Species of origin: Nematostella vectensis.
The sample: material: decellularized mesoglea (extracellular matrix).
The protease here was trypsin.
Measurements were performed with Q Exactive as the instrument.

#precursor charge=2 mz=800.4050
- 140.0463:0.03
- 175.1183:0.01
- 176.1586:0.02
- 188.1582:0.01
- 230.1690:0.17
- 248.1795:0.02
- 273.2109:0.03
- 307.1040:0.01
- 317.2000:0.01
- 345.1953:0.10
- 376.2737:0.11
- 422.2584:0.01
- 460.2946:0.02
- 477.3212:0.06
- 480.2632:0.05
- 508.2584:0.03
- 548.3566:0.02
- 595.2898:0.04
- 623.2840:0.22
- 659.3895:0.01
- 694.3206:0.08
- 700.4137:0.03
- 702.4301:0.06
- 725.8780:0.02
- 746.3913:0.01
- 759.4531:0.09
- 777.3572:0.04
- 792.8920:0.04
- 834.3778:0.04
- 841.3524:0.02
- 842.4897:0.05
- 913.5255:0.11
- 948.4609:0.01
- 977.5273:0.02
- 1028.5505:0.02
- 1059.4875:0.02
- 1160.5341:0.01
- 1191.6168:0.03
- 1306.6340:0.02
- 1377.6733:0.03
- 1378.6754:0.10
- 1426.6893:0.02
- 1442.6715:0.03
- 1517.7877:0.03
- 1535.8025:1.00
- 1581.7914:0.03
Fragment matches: {"y1+": 376.27, "y2+": 477.32, "y4+": 702.43, "y5+": 759.45, "y7+": 977.53, "b1+": 345.20, "b2+": 508.26, "b3+": 623.28, "b4+": 694.32, "b5+": 841.35, "y2-NH3+": 460.29, "y6-CH4SO+": 842.49, "y7-CH4SO+": 913.53, "y8-CH4SO+": 1028.55, "y9-CH4SO+": 1191.62, "b5-CH4SO+": 777.36, "b6-CH4SO+": 834.38, "b8-CH4SO+": 1059.49, "b9-CH4SO+": 1160.53, "a1+": 317.20, "a2+": 480.26, "a3+": 595.29, "cleaved tag": 230.17}
Peptide call: (+229.16)-DYDAM(+15.99)GPQTK(+229.16) (secure)
Molecular formula: C63[13C]8H112N14[15N]2O23S
Calculated mass: 1598.8016 Da
Precursor mass error: -3.8 ppm
Backbone bonds with an ion: 8 of 9
Protein's organism: Nematostella vectensis
Neutral mass: 1598.795 Da
Order not shown by the fragments: P7-Q8